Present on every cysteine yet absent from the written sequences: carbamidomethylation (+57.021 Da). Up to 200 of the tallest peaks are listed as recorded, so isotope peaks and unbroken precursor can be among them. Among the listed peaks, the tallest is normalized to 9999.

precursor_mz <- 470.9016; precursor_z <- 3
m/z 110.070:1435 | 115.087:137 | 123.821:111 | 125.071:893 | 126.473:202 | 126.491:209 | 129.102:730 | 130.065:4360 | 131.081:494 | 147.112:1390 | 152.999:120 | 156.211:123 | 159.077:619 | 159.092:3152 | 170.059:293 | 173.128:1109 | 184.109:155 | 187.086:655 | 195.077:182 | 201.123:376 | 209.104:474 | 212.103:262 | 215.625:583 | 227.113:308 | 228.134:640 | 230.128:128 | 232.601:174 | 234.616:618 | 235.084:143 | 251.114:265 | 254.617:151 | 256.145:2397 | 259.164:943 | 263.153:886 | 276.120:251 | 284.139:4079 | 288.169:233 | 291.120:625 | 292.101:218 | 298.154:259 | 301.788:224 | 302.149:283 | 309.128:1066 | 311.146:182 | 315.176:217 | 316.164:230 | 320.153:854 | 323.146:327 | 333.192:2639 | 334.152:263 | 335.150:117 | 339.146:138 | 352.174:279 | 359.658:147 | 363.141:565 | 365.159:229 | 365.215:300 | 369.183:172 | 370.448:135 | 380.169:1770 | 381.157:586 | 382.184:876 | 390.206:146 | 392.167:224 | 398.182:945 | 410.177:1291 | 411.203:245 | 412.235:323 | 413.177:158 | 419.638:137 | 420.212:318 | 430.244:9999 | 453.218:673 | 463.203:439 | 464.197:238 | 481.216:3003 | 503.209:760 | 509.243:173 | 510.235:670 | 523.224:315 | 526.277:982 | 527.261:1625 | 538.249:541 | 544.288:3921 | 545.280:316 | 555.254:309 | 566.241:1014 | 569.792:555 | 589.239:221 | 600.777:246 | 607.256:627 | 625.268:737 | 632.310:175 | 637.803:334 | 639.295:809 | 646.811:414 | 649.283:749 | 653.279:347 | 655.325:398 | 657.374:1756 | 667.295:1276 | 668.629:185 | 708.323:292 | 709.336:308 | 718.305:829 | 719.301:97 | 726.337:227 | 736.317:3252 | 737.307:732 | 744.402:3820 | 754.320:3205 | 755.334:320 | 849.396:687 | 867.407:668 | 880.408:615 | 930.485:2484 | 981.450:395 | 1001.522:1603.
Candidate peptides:
1. TGNHAWSLNPWK [99%]
Elemental formula: C65H91N19O17 | Matched intensity: 72% | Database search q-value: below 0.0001 | Source protein: GST N-terminal domain-containing protein (SMACR_00542, A0A8S9A122) | Position in protein: 17-28 | Organism: Sordaria macrospora
Interpreted peaks:
110.070,immonium H
129.102,y1-H2O
131.081,a2
147.112,y1
159.077,b2
159.092,immonium W
173.128,internal-SL-CO
184.109,internal-NP-CO
201.123,internal-SL
209.104,internal-HA
212.103,internal-NP
215.625,y3^2
228.134,internal-LN
232.601,b5-NH3^2
256.145,internal-PW-CO
284.139,internal-PW
309.128,internal-GNH
316.164,y2-NH3
323.146,internal-NHA
333.192,y2
334.152,b6^2
380.169,internal-GNHA
382.184,a4
392.167,b4-H2O
398.182,internal-NPW
410.177,b4
412.235,y3-H2O
430.244,y3
453.218,a5
463.203,b5-H2O
481.216,b5
526.277,y4-H2O
527.261,y4-NH3
544.288,y4
569.792,y9^2
639.295,a6
646.811,y11-NH3^2
649.283,b6-H2O
655.325,y11^2
657.374,y5
667.295,b6
736.317,b7-H2O
737.307,b7-NH3
744.402,y6
754.320,b7
849.396,b8-H2O
867.407,b8
930.485,y7
981.450,b9
1001.522,y8

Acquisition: The sample material stems from Sordaria macrospora. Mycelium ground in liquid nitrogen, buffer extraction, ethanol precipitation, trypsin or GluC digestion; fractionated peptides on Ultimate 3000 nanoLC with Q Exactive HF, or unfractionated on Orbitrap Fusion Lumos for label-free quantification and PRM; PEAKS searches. Conditions of this sample: strain: R19027 (wild type); genotype: wild type; genome: PRJNA391581; material: mycelium; time: 7 days; medium: BMM liquid medium; method: trypsin digestion, pH 8. Cleaved with trypsin.